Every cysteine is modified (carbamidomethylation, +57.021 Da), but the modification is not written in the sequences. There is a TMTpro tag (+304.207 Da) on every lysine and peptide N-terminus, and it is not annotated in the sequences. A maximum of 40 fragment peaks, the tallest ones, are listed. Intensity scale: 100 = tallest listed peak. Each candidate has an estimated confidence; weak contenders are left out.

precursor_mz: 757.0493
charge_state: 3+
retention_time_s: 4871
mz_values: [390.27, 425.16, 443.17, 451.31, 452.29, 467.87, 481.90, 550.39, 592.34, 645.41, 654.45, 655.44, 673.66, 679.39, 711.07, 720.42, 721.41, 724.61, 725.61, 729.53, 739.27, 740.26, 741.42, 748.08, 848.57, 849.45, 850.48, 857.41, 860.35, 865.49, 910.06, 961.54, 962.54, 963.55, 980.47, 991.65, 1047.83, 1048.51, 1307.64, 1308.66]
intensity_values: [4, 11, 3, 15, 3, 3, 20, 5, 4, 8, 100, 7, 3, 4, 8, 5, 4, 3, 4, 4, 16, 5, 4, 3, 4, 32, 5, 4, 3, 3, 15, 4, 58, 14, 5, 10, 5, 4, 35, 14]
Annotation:
654.45 → y10^2+
962.54 → b6
1307.64 → y10
849.45 → b5
481.90 → b6^2+ or y7-H2O^2+
910.06 → b13^2+
451.31 → y3
1308.66 → y10 isotope
963.55 → b6 isotope
425.16 → b5^2+
991.65 → b14^2+
645.41 → b9^2+ or y10-H2O^2+
711.07 → y11^2+
720.42 → b4
850.48 → b5 isotope
980.47 → y7
550.39 → y4
592.34 → b3
679.39 → y5
860.35 → b12^2+
865.49 → y6
452.29 → y3 isotope
Peptide: TADQEIPETDWEVYLR, probability 99%
Chemical formula: C95[13C]7H154N22[15N]2O34 | Precursor mass error: +1.1 ppm | Intensity explained: 82% | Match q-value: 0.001 | Source protein: Replication factor C subunit 3 (RFC3, P40938) | Position in protein: 241-256 | Organism: Homo sapiens | Measured neutral mass: 2268.126 Da | Order not fixed by the main ion series: T1-D3, P7-T9, L15-R16

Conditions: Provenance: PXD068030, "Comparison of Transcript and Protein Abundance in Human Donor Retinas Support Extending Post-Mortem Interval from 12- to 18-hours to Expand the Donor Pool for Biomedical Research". In terms of species, the sample is from Homo sapiens. The sample: material: retina (macular punch inferior to fovea); mixed in multiplex: post-mortem interval 12 h and 18 h, 7 donors; fraction: high pH fraction 20% acetonitrile. Proteolysis: trypsin. Fragment spectra were generated by CID and measured on Orbitrap Eclipse. Expect fragment mass errors of up to 0.5 m/z.